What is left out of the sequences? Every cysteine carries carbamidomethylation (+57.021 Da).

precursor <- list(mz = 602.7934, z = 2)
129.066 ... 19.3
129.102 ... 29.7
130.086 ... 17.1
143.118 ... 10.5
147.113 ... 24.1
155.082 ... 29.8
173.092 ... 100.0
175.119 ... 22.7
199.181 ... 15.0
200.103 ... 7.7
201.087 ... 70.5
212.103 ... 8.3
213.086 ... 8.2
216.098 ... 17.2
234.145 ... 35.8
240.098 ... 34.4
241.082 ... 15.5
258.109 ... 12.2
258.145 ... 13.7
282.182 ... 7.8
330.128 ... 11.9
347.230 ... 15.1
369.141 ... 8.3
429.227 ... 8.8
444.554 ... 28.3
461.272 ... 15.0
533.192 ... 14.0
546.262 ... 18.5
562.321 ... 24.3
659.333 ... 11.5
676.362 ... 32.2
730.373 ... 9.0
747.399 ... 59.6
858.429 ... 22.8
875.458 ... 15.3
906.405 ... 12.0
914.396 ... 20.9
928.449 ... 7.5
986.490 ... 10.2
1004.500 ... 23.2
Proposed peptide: AEEQANTNLSK
How sure: secure, 99%
Other possibilities: none found
Molecular formula: C48H81N15O21; Precursor mass error: -0.7 ppm; Bonds covered: 9 of 10; Observed mass: 1203.572 Da
Explained peaks:
m/z 173.092: a2+
m/z 201.087: b2+
m/z 747.399: y7+
m/z 234.145: y2+
m/z 240.098: EQ-H2O internal
m/z 676.362: y6+
m/z 129.102: y1-H2O+
m/z 562.321: y5+
m/z 147.113: y1+
m/z 1004.500: y9+
m/z 858.429: y8-NH3+
m/z 216.098: NT internal
m/z 130.086: y1-NH3+
m/z 875.458: y8+
m/z 347.230: y3+
m/z 461.272: y4+
m/z 258.109: EQ internal
m/z 330.128: b3+
m/z 659.333: y6-NH3+
m/z 986.490: y9-H2O+
m/z 730.373: y7-NH3+
m/z 429.227: y8-H2O++
m/z 200.103: QA internal

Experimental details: The sample was sourced from Homo sapiens. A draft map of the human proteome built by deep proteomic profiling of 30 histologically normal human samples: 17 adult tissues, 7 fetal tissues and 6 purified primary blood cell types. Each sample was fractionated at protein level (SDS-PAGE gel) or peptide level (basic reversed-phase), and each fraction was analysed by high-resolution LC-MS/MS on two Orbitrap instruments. Experimental condition: clinical group: histologically normal; time: adult; material: heart; extract: basic reversed-phase peptide fractionation; method: basic reversed-phase fractionation, LTQ Orbitrap Elite; fraction: 18. Peptides were fragmented with HCD.